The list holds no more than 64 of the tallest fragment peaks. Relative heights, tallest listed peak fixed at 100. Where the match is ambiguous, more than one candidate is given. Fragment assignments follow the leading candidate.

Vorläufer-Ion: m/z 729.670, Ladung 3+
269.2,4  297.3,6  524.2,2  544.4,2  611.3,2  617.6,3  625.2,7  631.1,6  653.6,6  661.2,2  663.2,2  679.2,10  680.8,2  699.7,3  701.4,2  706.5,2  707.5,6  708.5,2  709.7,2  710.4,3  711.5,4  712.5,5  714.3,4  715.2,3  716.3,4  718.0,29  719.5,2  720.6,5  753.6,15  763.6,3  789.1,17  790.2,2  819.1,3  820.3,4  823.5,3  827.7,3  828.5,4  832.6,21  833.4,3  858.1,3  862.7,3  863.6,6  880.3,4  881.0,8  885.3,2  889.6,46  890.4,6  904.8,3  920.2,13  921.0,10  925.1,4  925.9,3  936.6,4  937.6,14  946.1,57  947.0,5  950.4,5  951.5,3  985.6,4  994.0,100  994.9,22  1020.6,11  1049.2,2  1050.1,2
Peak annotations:
ion	m/z
b4	524.2
y9²⁺	544.4
b5	611.3
y6	706.5
y13²⁺	753.6
y14²⁺	789.1
y15²⁺	832.6
y16²⁺	889.6
y17²⁺	946.1
y8	950.4
y8 iso1	951.5
b17²⁺	985.6
y18²⁺	1020.6
Potential peptides:
1. FC[Methylthio]INSASLAFHPFEEETAK (99%)
PTMs: methylthio (MMTS) blocking on C2
Backbone bonds with an ion: 10 of 18
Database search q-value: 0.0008
Protein: Peptide-methionine (R)-S-oxide reductase (BEMITA_LOCUS6221, A0A9P0A9Q0)
Location: 214-232
Species: Bemisia tabaci
Residues the ladder does not order: S7-F10, P12-F13, E14-T17, A18-K19

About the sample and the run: Source organism: Bemisia tabaci. Experimental condition: material: whole adult insects; medium: cotton seedlings. Digest: trypsin. Instrument used: LTQ Orbitrap Velos. Fragment m/z values are accurate only to about 0.5.